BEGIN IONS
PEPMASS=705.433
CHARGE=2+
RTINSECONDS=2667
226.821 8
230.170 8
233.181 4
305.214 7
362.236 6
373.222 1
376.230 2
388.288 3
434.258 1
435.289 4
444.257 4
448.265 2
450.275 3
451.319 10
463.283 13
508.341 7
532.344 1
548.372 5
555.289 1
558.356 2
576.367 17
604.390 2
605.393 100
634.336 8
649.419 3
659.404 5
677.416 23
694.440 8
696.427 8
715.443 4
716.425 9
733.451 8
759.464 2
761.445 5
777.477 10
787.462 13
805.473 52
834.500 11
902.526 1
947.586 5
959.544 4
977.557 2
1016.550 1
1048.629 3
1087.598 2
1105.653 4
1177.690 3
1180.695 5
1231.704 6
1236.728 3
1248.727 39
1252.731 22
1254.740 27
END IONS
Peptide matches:
1. [TMTpro]-GTLTQPGK[TMTpro] (confidence 0.99)
PTMs: a TMTpro tag on the N-terminus and a TMTpro tag on K8 | Elemental formula: C50[13C]14H110N12[15N]4O18 | Bond coverage: 7 of 7 | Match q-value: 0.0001 | Precursor neutral mass: 1408.851 Da | Order taken from the database: none
Fragment annotation:
| m/z | ion |
|---|---|
| 305.214 | cleaved tag |
| 362.236 | b1 |
| 435.289 | a2 |
| 451.319 | y1 |
| 463.283 | b2 |
| 508.341 | y2 |
| 548.372 | a3 |
| 558.356 | b3-H2O |
| 576.367 | b3 |
| 605.393 | y3 |
| 649.419 | a4 |
| 659.404 | b4-H2O |
| 677.416 | b4 |
| 696.427 | precursor-H2O++ |
| 715.443 | y4-H2O |
| 716.425 | y4-NH3 |
| 733.451 | y4 |
| 777.477 | a5 |
| 787.462 | b5-H2O |
| 805.473 | b5 |
| 834.500 | y5 |
| 902.526 | b6 |
| 947.586 | y6 |
| 959.544 | b7 |
| 1048.629 | y7 |

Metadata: Digested with trypsin. Instrument used: Orbitrap Fusion Lumos.